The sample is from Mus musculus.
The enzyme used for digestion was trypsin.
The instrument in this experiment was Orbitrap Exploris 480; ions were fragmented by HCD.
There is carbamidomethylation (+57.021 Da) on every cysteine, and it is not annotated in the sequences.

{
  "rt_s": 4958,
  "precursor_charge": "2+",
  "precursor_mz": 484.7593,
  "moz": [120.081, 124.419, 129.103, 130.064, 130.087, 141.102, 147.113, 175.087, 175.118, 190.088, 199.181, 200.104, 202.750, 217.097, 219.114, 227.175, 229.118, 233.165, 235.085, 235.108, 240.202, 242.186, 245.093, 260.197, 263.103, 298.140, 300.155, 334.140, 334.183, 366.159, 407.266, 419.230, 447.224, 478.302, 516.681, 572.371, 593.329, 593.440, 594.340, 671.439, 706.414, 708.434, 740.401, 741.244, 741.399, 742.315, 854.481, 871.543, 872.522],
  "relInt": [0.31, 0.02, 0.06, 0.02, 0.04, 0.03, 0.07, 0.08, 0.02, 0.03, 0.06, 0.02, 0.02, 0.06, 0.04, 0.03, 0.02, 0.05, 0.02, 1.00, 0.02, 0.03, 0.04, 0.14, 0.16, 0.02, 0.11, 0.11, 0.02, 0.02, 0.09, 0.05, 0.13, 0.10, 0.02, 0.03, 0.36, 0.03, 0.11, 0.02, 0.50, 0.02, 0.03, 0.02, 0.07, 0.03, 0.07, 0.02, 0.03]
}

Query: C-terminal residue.
Lysine, i.e. K.

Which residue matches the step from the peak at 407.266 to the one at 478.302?
The gap amounts to 71.036; the matching residue is alanine (A) at residue mass 71.037.

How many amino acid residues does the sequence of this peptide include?
It has 8 residues.

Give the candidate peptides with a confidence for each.
DFIDAFLK, probability 99%

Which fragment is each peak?
* 120.081 = imm(F)
* 129.103 = y1-18
* 130.087 = y1-17
* 147.113 = y1
* 219.114 = internal AF
* 229.118 = internal ID
* 235.108 = a2
* 242.186 = y2-18
* 245.093 = b2-18
* 260.197 = y2
* 263.103 = b2
* 300.155 = internal IDA
* 334.140 = internal DAF
* 407.266 = y3
* 447.224 = internal FIDA
* 478.302 = y4
* 593.329 = y5
* 706.414 = y6

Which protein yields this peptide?
Cytochrome P450 2J6 (Cyp2j6, O54750), residues 276 to 283.

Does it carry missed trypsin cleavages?
Zero.

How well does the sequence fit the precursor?
The deviation from the calculated m/z of 484.7580 is +2.6 ppm.